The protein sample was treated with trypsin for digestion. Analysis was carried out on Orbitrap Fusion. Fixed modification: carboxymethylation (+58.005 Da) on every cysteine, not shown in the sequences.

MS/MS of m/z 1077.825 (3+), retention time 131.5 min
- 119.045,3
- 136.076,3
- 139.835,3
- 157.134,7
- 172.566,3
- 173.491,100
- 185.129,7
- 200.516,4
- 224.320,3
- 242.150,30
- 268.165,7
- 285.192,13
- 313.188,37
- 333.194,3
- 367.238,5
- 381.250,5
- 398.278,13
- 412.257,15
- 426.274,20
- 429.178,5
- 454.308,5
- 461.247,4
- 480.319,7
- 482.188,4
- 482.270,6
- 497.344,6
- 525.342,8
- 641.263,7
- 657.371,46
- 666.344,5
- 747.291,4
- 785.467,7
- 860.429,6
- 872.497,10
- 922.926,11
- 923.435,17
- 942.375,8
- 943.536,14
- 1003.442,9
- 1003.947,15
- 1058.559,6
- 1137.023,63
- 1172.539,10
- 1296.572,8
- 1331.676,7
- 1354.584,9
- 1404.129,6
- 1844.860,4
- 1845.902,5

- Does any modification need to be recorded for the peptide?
  No, nothing to report.

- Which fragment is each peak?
  157.13: a_2+
185.13: b_2+
242.15: b_3+
268.17: internal-PGL
285.19: a_4+
313.19: b_4+
398.28: a_5+
412.26: internal-SKPV
426.27: b_5+
429.18: internal-PGLC
461.25: y_4+
497.34: a_6+
525.34: b_6+
641.26: internal-PGLCPD
657.37: y_6+
666.34: y_12++
785.47: y_7+
872.50: y_8+
922.93: y_16++
923.44: y_16++ isotope
943.54: y_9+
1003.44: y_17++
1003.95: y_17++ isotope
1058.56: y_10+
1137.02: y_20++
1172.54: y_21++
1296.57: y_23++
1331.68: y_12+
1844.86: y_16+

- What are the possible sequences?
  ALGALVDSCAPGLCPDWDSWDASKPVTNAR [very high]

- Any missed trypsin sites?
  No.

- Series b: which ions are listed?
  b2, b3, b4, b5 and b6.